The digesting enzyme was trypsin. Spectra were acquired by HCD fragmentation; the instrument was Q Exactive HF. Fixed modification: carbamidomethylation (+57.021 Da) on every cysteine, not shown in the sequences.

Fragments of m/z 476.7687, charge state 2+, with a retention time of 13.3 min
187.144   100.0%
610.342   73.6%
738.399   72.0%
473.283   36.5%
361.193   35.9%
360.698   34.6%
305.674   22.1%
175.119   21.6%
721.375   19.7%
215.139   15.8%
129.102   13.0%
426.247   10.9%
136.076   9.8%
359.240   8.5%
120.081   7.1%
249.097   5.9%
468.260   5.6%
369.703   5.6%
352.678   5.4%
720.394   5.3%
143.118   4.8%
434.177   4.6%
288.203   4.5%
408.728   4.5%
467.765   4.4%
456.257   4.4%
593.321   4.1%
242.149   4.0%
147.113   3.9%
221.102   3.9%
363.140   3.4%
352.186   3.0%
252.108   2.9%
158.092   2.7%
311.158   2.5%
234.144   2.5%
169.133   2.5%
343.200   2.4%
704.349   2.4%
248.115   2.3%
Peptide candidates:
  TLQHNALR (99%)
Molecular formula: C40H69N15O12; Theoretical neutral mass: 951.5250 Da; Intensity explained: 79%; Bond coverage: 7 of 7; Precursor neutral mass: 951.523 Da; Peptide ends: one end was not made by the enzyme; Residues the ladder does not order: none
Annotation: y1-NH3 (158.092) | y1 (175.119) | a2 (187.144) | b2 (215.139) | int LQ (242.149) | int HN (252.108) | y2 (288.203) | y5^2 (305.674) | b3 (343.200) | y3 (359.240) | y6-NH3^2 (361.193) | y6^2 (369.703) | y7^2 (426.247) | y4-NH3 (456.257) | parent-H2O^2 (467.765) | parent-NH3^2 (468.260) | y4 (473.283) | y5-NH3 (593.321) | y5 (610.342) | y6-NH3 (721.375) | y6 (738.399)